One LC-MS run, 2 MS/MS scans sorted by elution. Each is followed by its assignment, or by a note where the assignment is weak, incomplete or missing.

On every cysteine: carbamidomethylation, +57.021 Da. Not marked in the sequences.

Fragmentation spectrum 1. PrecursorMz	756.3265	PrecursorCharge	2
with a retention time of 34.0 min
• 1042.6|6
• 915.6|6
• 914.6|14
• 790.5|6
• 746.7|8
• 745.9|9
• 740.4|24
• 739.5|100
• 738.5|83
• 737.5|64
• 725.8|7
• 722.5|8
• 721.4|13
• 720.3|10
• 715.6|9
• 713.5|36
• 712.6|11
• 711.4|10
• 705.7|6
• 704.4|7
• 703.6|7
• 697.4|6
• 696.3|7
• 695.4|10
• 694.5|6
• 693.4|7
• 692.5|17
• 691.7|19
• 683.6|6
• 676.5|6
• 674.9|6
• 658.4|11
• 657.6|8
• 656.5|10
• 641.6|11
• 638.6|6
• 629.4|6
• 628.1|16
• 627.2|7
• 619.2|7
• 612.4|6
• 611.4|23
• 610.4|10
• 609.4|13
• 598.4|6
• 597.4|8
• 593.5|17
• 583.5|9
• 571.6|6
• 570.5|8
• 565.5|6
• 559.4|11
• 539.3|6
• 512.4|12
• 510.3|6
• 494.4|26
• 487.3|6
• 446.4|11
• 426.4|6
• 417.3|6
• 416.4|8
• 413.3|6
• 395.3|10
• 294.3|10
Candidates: none found
Neutral mass: 1510.638 Da

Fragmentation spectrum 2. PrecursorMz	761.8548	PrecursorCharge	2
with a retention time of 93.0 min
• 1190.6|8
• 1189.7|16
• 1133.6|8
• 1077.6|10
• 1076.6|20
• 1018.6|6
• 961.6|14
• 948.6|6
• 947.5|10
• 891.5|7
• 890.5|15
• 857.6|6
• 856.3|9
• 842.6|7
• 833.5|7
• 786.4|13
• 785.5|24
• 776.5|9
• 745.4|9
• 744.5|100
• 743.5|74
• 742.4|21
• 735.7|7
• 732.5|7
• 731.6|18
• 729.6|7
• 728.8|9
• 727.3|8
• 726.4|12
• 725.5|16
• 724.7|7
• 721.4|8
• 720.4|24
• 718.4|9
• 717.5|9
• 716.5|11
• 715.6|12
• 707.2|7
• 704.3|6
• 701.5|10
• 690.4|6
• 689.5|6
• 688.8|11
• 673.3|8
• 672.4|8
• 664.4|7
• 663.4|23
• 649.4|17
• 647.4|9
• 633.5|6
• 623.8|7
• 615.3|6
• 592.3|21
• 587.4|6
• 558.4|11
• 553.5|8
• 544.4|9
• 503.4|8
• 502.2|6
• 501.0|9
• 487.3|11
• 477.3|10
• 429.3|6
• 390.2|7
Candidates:
1) M[Oxidation]LKLN[Deamidated]QEGSDNEK | 55%
2) M[Oxidation]LKLNQ[Deamidated]EGSDNEK | 30%
3) other | 15%
Neutral mass: 1521.695 Da
Assignments (first sequence): 390.2 is y3, 592.3 is y5, 649.4 is y6, 1018.6 is b9, 1133.6 is b10, 487.3 is y4-H2O, 856.3 is b7-H2O, 688.8 is b12²⁺ or y12²⁺

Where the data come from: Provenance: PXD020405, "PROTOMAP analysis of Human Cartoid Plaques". This one is from Homo sapiens. Peptides were produced with trypsin as the protease. Fragmentation was carried out by CID. MS2 resolution: low (0.5 m/z tolerance).